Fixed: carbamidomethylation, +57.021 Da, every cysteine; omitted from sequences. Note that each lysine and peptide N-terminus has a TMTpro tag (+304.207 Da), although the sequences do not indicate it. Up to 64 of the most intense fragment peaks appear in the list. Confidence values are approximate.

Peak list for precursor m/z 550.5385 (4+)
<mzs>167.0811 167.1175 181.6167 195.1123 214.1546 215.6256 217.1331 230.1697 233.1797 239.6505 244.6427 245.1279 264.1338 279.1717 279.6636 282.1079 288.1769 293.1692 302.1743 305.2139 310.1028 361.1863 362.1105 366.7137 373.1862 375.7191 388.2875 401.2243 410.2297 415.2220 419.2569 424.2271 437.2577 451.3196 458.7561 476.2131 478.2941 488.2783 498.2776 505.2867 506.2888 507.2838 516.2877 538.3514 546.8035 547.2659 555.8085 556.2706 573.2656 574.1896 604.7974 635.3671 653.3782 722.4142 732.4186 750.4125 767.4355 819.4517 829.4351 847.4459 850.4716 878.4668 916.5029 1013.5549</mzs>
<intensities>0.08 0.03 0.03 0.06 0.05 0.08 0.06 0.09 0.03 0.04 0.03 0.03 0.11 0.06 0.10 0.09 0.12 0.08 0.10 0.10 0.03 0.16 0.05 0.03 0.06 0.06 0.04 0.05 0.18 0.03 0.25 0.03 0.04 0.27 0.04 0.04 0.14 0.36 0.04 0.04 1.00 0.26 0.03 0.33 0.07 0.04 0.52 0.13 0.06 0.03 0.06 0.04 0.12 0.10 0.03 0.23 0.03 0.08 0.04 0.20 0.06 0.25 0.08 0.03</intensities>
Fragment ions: 451.3196 -> y1 +K, 538.3514 -> y2 +S, 653.3782 -> y3 +D, 375.7191 -> y4^2 +P, 556.2706 -> y7^2 +PPS[+79.9663], 604.7974 -> y8^2 +P, 419.2569 -> b1 +N, 506.2888 -> b2 +S, 750.4125 -> b4 +PF, 878.4668 -> b5 +Q, 635.3671 -> y3-H2O, 732.4186 -> y4-H2O, 366.7137 -> y4-H2O^2, 819.4517 -> y5-H3PO4, 410.2297 -> y5-H3PO4^2, 916.5029 -> y6-H3PO4, 458.7561 -> y6-H3PO4^2, 1013.5549 -> y7-H3PO4, 507.2838 -> y7-H3PO4^2, 547.2659 -> y7-H2O^2, 555.8085 -> y8-H3PO4^2, 488.2783 -> b2-H2O, 478.2941 -> a2, 722.4142 -> a4, 850.4716 -> a5, 167.1175 -> internal-PP-CO, 195.1123 -> internal-PP, 217.1331 -> internal-PF-CO, 245.1279 -> internal-PF, 362.1105 -> internal-PPS[+79.9663], 373.1862 -> internal-PFQ, 574.1896 -> internal-PPS[+79.9663]PD, 305.2139 -> tag ion
Likeliest peptide: NSPFQIPPPS[+79.9663]PDSK - 99%
Modifications: phosphorylation on S10; Monoisotopic mass: 2198.1270 Da; Bond coverage: 10 of 13; Order not fixed by the main ion series: P3-F4, P8-S10

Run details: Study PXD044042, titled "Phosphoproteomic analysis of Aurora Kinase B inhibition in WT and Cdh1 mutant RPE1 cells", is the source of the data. Organism of origin: Homo sapiens. Urea lysis, reduction/alkylation, LysC/trypsin digestion, TMT16 labelling, pooling, Fe-NTA phosphopeptide enrichment, StageTip desalting; hrMS2 on Orbitrap Eclipse (flow-through fractionated by basic reverse phase for RTS-SPS-MS3). Sample details: strain: RPE1; material: cells; tmt mix: wild type and Cdh1 mutant, barasertib and untreated. Digestion protease: trypsin. Acquisition: HCD on Orbitrap Eclipse.